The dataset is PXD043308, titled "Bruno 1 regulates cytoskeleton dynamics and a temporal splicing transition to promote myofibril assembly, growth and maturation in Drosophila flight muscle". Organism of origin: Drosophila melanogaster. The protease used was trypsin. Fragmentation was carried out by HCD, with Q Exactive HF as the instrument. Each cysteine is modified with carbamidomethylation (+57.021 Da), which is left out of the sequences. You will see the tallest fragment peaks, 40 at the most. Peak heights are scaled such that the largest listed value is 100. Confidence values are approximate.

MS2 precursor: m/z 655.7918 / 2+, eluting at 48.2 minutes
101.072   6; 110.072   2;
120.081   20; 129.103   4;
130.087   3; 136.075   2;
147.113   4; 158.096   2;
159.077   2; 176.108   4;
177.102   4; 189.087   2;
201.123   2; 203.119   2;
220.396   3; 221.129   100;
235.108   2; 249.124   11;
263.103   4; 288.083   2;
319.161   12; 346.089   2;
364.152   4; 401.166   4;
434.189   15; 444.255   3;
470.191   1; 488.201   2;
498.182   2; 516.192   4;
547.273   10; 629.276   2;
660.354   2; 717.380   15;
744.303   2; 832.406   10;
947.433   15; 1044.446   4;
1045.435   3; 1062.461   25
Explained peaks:
Imm-F: 120.081
y1-H2O: 129.103
y1-NH3: 130.087
y1: 147.113
a2: 221.129
int(FD-CO): 235.108
b2: 249.124
int(FD): 263.103
int(N(+0.98)DG): 288.083
y3: 319.161
int(DN(+0.98)D): 346.089
b3: 364.152
int(N(+0.98)DGL): 401.166
y4: 434.189
y5: 547.273
y6: 660.354
y7: 717.380
y8: 832.406
y9: 947.433
y10-H2O: 1044.446
y10-NH3: 1045.435
y10: 1062.461
Candidate: TFDN(+0.98)DGLIDGDK
ID confidence: confident
Mods: deamidation on N4
Molecular formula: C55H83N13O24
Monoisotopic mass: 1309.5674 Da
Share of listed intensity explained: 85%
Bonds covered: 9 of 11
Neutral mass: 1309.569 Da
Order not shown by the fragments: T1-F2, G10-D11